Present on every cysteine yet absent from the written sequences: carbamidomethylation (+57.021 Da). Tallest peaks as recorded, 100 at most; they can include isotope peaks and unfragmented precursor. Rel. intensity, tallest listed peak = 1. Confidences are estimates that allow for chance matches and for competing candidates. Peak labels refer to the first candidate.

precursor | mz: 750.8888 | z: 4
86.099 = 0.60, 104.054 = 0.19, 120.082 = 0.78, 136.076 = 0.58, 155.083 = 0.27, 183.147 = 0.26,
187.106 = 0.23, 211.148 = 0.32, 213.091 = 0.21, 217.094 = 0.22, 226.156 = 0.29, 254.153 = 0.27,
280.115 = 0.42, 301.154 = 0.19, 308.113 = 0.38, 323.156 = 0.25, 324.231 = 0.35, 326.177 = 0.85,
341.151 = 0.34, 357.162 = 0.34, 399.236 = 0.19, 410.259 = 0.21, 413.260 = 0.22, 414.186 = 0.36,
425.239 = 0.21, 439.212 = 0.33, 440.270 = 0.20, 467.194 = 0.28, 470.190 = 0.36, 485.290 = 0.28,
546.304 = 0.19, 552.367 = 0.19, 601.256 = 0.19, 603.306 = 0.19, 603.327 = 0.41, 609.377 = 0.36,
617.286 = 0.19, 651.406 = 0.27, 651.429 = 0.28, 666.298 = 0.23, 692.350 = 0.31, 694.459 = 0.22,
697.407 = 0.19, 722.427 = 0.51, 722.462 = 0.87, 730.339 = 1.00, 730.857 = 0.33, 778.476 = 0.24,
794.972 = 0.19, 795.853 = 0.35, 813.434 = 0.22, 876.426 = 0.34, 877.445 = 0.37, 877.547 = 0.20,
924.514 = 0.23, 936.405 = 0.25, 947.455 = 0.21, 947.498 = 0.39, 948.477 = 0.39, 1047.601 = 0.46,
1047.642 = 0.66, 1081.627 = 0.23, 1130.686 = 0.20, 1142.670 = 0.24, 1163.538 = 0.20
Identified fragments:
439.212,y3
692.350,y6
211.148,b2
324.231,b3
651.406,b6
722.462,b7
1047.601,b10
183.147,a2
694.459,a7
86.099,imm(L/I)
120.082,imm(F)
Ranking:
* LPIIDVAPLDVGAPDQEFGFDVGPVCFL, tentative, 60%
* none of these, tentative, 40%

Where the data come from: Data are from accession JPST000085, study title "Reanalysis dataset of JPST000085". Species of origin: Homo sapiens. Sample details: strain: 585A1 induced pluripotent stem cell line; material: cells. Proteins were digested with trypsin. Instrument = TripleTOF 5600.